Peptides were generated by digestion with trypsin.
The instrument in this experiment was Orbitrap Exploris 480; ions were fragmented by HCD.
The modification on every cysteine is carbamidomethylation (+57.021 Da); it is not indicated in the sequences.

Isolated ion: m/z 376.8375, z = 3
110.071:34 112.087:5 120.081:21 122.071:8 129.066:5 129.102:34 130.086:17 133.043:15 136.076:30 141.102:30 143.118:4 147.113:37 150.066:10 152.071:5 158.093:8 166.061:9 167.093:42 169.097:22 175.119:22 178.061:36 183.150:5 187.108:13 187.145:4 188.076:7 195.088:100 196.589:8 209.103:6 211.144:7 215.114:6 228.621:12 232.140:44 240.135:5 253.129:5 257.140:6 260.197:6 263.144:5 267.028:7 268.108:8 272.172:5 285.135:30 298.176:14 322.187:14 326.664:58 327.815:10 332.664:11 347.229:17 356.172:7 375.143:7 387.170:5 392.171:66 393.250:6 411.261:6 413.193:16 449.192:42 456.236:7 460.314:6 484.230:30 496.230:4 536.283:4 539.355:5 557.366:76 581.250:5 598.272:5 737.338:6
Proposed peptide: FHAGAN(-nh3)VGCGR
Assignment confidence: 65%
Measured neutral mass: 1127.491 Da
Assigned peaks:
| m/z | ion |
|---|---|
| 110.071 | Imm-H |
| 112.087 | Imm-R-NH3 |
| 120.081 | Imm-F |
| 133.043 | Imm-C(cam) |
| 158.093 | y1-NH3+ |
| 175.119 | y1+ |
| 188.076 | y3-NH3++ |
| 196.589 | y3++ |
| 215.114 | y2-NH3+ |
| 232.140 | y2+ |
| 257.140 | a2+ |
| 285.135 | b2+ |
| 327.815 | y10+++ |
| 356.172 | b3+ |
| 375.143 | y3-NH3+ |
| 387.170 | y8++ |
| 392.171 | y3+ |
| 413.193 | b4+ |
| 449.192 | y4+ |
| 456.236 | a5+ |
| 484.230 | b5+ |
| 581.250 | b6+ |
| 737.338 | b8+ |